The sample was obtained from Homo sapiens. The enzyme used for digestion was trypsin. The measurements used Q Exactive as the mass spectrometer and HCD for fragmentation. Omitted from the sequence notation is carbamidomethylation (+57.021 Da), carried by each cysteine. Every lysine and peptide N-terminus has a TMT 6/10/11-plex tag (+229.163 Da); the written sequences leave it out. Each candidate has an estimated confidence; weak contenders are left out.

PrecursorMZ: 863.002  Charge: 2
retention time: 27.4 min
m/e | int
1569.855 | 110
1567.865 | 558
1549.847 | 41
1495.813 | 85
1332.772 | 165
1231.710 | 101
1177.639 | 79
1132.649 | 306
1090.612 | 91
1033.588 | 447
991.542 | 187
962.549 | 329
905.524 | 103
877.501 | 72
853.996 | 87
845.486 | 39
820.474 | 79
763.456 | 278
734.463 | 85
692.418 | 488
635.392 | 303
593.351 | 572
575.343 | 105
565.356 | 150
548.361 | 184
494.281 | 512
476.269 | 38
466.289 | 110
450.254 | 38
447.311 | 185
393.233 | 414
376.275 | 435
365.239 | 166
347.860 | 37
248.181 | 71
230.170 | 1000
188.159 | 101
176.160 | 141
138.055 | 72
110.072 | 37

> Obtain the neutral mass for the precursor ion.
1723.989 Da, the result of (m/z minus 1.00728) times 2.

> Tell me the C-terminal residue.
Lysine (K)

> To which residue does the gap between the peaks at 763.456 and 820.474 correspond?
The gap amounts to 57.018; the matching residue is glycine (G) at residue mass 57.021.

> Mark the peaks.
376.275 = y1 +K, 447.311 = y2 +A, 548.361 = y3 +T, 635.392 = y4 +S, 734.463 = y5 +V, 905.524 = y7 +GN, 962.549 = y8 +G, 1033.588 = y9 +A, 1132.649 = y10 +V, 1231.710 = y11 +V, 1332.772 = y12 +T, 393.233 = b1 +Y, 494.281 = b2 +T, 593.351 = b3 +V, 692.418 = b4 +V, 763.456 = b5 +A, 820.474 = b6 +G, 877.501 = b7 +G, 991.542 = b8 +N, 1090.612 = b9 +V, 1177.639 = b10 +S, 476.269 = b2-18, 575.343 = b3-18, 365.239 = a1, 466.289 = a2, 565.356 = a3, 853.996 = p-18(2+), 230.170 = cleaved tag

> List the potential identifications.
YTVVAGGNVSTAK
Certainty: high, 99%